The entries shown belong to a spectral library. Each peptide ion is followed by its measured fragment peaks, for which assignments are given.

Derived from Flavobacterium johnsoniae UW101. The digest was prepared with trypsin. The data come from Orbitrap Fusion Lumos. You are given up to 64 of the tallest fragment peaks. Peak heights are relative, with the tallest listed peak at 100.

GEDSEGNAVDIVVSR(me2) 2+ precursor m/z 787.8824
141.065 6
147.112 3
159.075 15 a2
175.070 5 int(DS-CO)
185.054 4 int(DS-H2O)
186.123 6 y1-NH3
187.070 26 b2
189.086 3 int(SE-CO)
199.070 7 int(SE-H2O)
203.065 10 int(DS)
203.149 4 y1
210.024 5
217.081 8 int(SE)
227.065 3 int(ED-H2O)
239.065 7
243.108 4 int(GNA)
245.076 4 int(ED)
256.092 3
273.155 13 y2-NH3
283.102 5 int(EGN-H2O)
284.086 6 b3-H2O
286.102 3
290.181 22 y2
296.086 4
301.113 5 int(EGN)
302.097 13 b3
314.097 13 int(EDS-H2O)
328.186 9 int(VDI)
332.108 4 int(EDS)
353.108 6
371.118 10 b4-H2O
372.223 6 y3-NH3
386.119 3
389.128 7 b4
389.249 28 y3
427.254 6 int(VDIV)
459.184 3
471.291 4 y4-NH3
482.150 4
488.317 36 y4
500.161 3 b5-H2O
521.160 3
557.183 4 b6-H2O
601.400 57 y5
644.211 3
654.198 5
672.207 4 b7-NH3
716.426 74 y6
725.233 3
742.262 3 b8-H2O
743.243 5 b8-NH3
760.271 4 b8
815.494 62 y7
825.477 3
886.531 60 y8
983.547 4 y9-NH3
1000.574 24 y9
1040.569 6 y10-NH3
1057.594 100 y10
1168.636 4 y11-H2O
1169.624 5
1186.635 22 y11
1273.665 13 y12
1388.688 6 y13
Estimated confidence: good, 90%

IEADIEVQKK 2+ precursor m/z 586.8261
110.070 26
114.090 8
120.080 10
129.101 65 y1-H2O
130.085 18 y1-NH3
136.075 31
136.086 16
147.112 29 y1
164.081 9
167.092 9
175.118 29
178.060 13
195.087 34
201.122 9 int(DI-CO)
207.112 11
211.106 8
215.138 100 a2
228.133 12 int(VQ)
229.117 9 int(DI)
239.149 12
240.133 22
243.133 97 b2
257.159 12 int(QK)
275.206 16 y2
278.123 8
314.169 10 b3
316.112 13 int(EAD)
324.129 8
385.254 11 y3-H2O
386.238 9 y3-NH3
403.228 11
403.265 19 y3
411.185 8 b4-H2O
429.196 32 b4
458.703 9
466.266 18
495.197 7
502.332 22 y4
505.268 9
521.278 10 y9-H2O++
521.783 16
528.265 11
530.287 10 y9++
530.787 19
554.272 8
555.259 47
631.375 24 y5
719.312 8
731.398 9
744.459 28 y6
859.485 25 y7
860.486 31
870.416 12
916.406 9
930.520 65 y8
931.523 99
946.439 18
972.449 12
973.440 10
981.509 18
1010.433 11
1042.547 7
1059.560 22 y9
1060.565 44
Estimated confidence: firm, 99%